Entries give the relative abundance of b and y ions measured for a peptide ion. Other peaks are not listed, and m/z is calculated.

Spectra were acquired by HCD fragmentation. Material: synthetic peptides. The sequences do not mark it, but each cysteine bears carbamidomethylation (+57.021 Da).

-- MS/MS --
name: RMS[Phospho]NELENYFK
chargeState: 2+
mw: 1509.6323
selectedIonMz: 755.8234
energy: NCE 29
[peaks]
147.1128,580 (y1)
288.1489,370 (b2)
294.1812,1000 (y2)
457.2445,290 (y3)
527.7048,90 (b8(2+))
571.2875,440 (y4)
609.2365,230 (b9(2+))
700.3301,150 (y5)
811.3168,310 (b6)
813.4141,110 (y6)
940.3594,430 (b7)
1054.4023,680 (b8)
1056.4996,300 (y8)
1217.4657,680 (b9)
1364.5341,260 (b10)

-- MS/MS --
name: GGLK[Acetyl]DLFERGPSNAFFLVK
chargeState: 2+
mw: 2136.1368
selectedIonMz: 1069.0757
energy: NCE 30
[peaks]
147.1128,620 (y1)
228.1343,120 (b3)
246.1812,930 (y2)
359.2653,590 (y3)
398.2398,260 (b4)
506.3337,500 (y4)
513.2667,140 (b5)
626.3508,150 (b6)
653.4021,100 (y5)
742.8782,1000 (b14(2+))
773.4192,140 (b7)
812.9459,480 (y14(2+))
816.4125,940 (b15(2+))
870.4594,130 (y15(2+))
889.9467,550 (b16(2+))
902.4618,100 (b8)
946.4887,140 (b17(2+))
996.0229,110 (b18(2+))
1058.5629,320 (b9)
1115.5844,110 (b10)
1235.6896,150 (y11)
1484.7493,130 (b14)
1631.8176,260 (b15)
1778.8860,140 (b16)

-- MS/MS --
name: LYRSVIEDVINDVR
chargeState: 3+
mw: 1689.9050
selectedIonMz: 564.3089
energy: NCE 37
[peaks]
175.1190,160 (y1)
274.1874,470 (y2)
389.2143,110 (y3)
433.2558,40 (b3)
488.7585,30 (b8(2+))
503.2572,750 (y4)
520.2878,60 (b4)
616.3413,800 (y5)
619.3562,380 (b5)
707.8860,20 (y12(2+))
715.4097,160 (y6)
732.4403,220 (b6)
789.4177,20 (y13(2+))
830.4366,190 (y7)
861.4828,100 (b7)
959.4792,120 (y8)
976.5098,1000 (b8)
1075.5782,130 (b9)

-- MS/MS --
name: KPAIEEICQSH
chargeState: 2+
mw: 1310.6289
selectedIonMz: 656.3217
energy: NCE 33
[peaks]
156.0768,1000 (y1)
226.1550,270 (b2)
243.1088,490 (y2)
297.1921,120 (b3)
371.1674,90 (y3)
410.2762,170 (b4)
508.2293,30 (y8(2+))
531.1980,390 (y4)
539.3188,80 (b5)
592.2742,590 (y10(2+))
644.2820,200 (y5)
668.3614,130 (b6)
773.3246,190 (y6)
781.4454,180 (b7)
902.3672,360 (y7)
941.4761,120 (b8)
1015.4513,250 (y8)
1069.5347,140 (b9)
1086.4884,320 (y9)
1156.5667,200 (b10)
1183.5413,380 (y10)

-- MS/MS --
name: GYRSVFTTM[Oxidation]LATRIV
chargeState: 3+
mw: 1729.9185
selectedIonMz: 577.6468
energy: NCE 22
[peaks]
118.0863,110 (y1)
231.1703,70 (y2)
280.1818,20 (y5(2+))
336.7238,80 (y6(2+))
355.6847,30 (b6(2+))
377.1932,20 (b3)
387.2714,90 (y3)
406.2085,50 (b7(2+))
410.2415,390 (y7(2+))
456.7323,120 (b8(2+))
460.7653,230 (y8(2+))
488.3191,520 (y4)
511.2892,80 (y9(2+))
530.2501,360 (b9(2+))
559.3562,1000 (y5)
563.2936,100 (b5)
584.8234,20 (y10(2+))
586.7921,270 (b10(2+))
622.3106,110 (b11(2+))
672.4403,710 (y6)
672.8345,40 (b12(2+))
710.3621,150 (b6)
750.8850,270 (b13(2+))
807.4271,270 (b14(2+))
811.4097,190 (b7)
819.4757,280 (y7)
912.4574,210 (b8)
920.5234,60 (y8)
1059.4928,160 (b9)

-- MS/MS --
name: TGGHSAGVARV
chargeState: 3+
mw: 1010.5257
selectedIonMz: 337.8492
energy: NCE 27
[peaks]
118.0863,20 (y1)
159.0764,80 (b2)
177.0820,30 (b4(2+))
220.5981,40 (b5(2+))
274.1874,70 (y2)
345.2245,570 (y3)
353.1568,90 (b4)
398.7249,440 (y8(2+))
427.2356,110 (y9(2+))
440.1888,20 (b5)
444.2929,140 (y4)
455.7463,880 (y10(2+))
501.3144,780 (y5)
511.2259,20 (b6)
568.2474,90 (b7)
572.3515,570 (y6)
659.3835,1000 (y7)

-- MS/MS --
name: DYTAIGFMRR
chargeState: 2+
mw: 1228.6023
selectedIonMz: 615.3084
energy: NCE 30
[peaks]
175.1190,160 (y1)
279.0975,100 (b2)
333.6789,30 (y5(2+))
380.1452,100 (b3)
390.2209,30 (y6(2+))
425.7394,50 (y7(2+))
451.1823,70 (b4)
476.2633,110 (y8(2+))
557.7949,1000 (y9(2+))
564.2664,10 (b5)
609.3290,20 (y4)
666.3504,110 (y5)
779.4345,40 (y6)
850.4716,30 (y7)
951.5193,20 (y8)
1055.4979,50 (b9)

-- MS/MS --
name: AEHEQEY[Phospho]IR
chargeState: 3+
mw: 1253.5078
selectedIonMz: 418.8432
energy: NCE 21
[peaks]
144.6051,40 (y2(2+))
175.1190,190 (y1)
201.0870,70 (b2)
234.0979,20 (b4(2+))
266.1200,30 (y3(2+))
288.2030,650 (y2)
298.1272,190 (b5(2+))
330.6413,80 (y4(2+))
338.1459,100 (b3)
362.6485,200 (b6(2+))
394.6706,30 (y5(2+))
467.1885,120 (b4)
527.7213,440 (y7(2+))
531.2327,1000 (y3)
592.2426,440 (y8(2+))
595.2471,330 (b5)
660.2753,440 (y4)
724.2897,220 (b6)
917.3765,20 (y6)
967.3193,40 (b7)

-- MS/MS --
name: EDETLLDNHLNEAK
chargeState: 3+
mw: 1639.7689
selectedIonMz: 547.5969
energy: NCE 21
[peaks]
218.1499,40 (y2)
245.0768,40 (b2)
374.1194,10 (b3)
413.2143,70 (y7(2+))
470.7278,400 (y8(2+))
527.2698,1000 (y9(2+))
574.3195,10 (y5)
583.8118,520 (y10(2+))
634.3357,350 (y11(2+))
698.8570,120 (y12(2+))
756.3704,30 (y13(2+))

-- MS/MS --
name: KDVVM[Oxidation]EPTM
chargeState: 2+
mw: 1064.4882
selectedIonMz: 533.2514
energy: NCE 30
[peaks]
150.0583,800 (y1)
244.1292,180 (b2)
251.1060,370 (y2)
295.1544,70 (b5(2+))
343.1976,280 (b3)
348.1588,780 (y3)
359.6756,80 (b6(2+))
408.2020,50 (b7(2+))
442.2660,320 (b4)
458.7259,170 (b8(2+))
477.2014,60 (y4)
589.3014,280 (b5)
624.2368,70 (y5)
718.3440,1000 (b6)
815.3968,90 (b7)
916.4445,540 (b8)

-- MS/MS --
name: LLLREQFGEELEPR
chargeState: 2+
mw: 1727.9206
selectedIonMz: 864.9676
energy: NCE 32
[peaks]
175.1190,90 (y1)
227.1754,90 (b2)
272.1717,1000 (y2)
496.3606,40 (b4)
514.2984,100 (y4)
625.4032,30 (b5)
643.3409,70 (y5)
695.3415,30 (y11(2+))
751.8835,20 (y12(2+))
829.4050,80 (y7)
976.4734,70 (y8)
1086.5942,90 (b9)
1104.5320,60 (y9)
1215.6368,140 (b10)
1233.5746,80 (y10)
1328.7208,30 (b11)
1457.7634,540 (b12)

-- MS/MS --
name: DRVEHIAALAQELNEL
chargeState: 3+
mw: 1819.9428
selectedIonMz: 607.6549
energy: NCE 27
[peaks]
132.1019,170 (y1)
261.1445,30 (y2)
319.1562,10 (b5(2+))
375.1874,50 (y3)
375.6983,40 (b6(2+))
411.2169,110 (b7(2+))
446.7354,240 (b8(2+))
488.2715,20 (y4)
503.2774,220 (b9(2+))
538.7960,240 (b10(2+))
602.8253,350 (b11(2+))
637.3052,70 (b5)
667.3466,1000 (b12(2+))
723.8886,230 (b13(2+))
750.3893,40 (b6)
775.4147,20 (y14(2+))
780.9101,210 (b14(2+))
821.4265,30 (b7)
845.4314,180 (b15(2+))
892.4636,50 (b8)
1005.5476,70 (b9)
1076.5847,60 (b10)

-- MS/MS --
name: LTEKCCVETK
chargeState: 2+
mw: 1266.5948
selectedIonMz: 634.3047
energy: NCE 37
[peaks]
147.1128,480 (y1)
215.1390,330 (b2)
248.1605,900 (y2)
377.2031,240 (y3)
462.7175,340 (y7(2+))
476.2715,250 (y4)
527.2388,130 (y8(2+))
577.7626,400 (y9(2+))
632.3073,100 (b5)
636.3021,310 (y5)
792.3379,70 (b6)
796.3328,1000 (y6)
891.4063,110 (b7)
924.4277,460 (y7)
1053.4703,450 (y8)
1154.5181,120 (y9)

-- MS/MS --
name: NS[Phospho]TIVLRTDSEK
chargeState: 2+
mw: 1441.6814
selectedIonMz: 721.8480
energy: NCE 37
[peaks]
147.1128,600 (y1)
276.1554,80 (y2)
282.0486,50 (b2)
363.1874,260 (y3)
530.8035,60 (y9(2+))
735.3632,240 (y6)
848.4472,670 (y7)
947.5156,1000 (y8)
1060.5997,480 (y9)
1161.6473,100 (y10)